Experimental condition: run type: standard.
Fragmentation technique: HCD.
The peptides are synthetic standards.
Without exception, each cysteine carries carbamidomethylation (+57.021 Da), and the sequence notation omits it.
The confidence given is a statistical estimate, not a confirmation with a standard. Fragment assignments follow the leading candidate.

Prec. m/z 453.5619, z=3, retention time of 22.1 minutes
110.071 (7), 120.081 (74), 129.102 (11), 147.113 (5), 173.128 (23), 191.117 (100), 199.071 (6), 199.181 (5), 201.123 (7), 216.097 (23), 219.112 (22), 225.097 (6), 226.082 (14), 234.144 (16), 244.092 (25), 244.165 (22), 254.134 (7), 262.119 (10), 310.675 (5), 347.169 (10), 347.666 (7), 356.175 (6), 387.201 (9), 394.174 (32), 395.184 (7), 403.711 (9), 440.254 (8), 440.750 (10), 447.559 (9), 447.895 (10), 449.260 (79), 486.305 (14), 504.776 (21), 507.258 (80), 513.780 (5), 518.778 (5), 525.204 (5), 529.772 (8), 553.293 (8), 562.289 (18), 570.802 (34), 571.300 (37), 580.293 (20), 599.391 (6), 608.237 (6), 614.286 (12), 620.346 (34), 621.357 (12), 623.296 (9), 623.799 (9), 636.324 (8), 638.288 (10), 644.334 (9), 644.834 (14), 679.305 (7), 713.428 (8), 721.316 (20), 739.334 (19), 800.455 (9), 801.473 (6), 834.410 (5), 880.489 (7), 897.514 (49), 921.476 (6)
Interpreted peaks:
147.113	y1
234.144	y2
394.174	y3
507.258	y4
254.134	y4++
620.346	y5
310.675	y5++
623.296	y11++
201.123	b2
638.288	b6
739.334	b7
129.102	y1-H2O
614.286	y11-H2O++
834.410	b8-H2O
173.128	a2
447.559	precursor-H2O+++
110.071	immonium H
447.895	precursor-H2O+++ isotope
623.799	y11++ isotope
Sequences that fit: {"ISHENGTILCSK": 0.99}
Mods: only the fixed ones
Chemical formula: C56H95N17O20S
Theoretical neutral mass: 1357.6660 Da
Intensity explained: 28%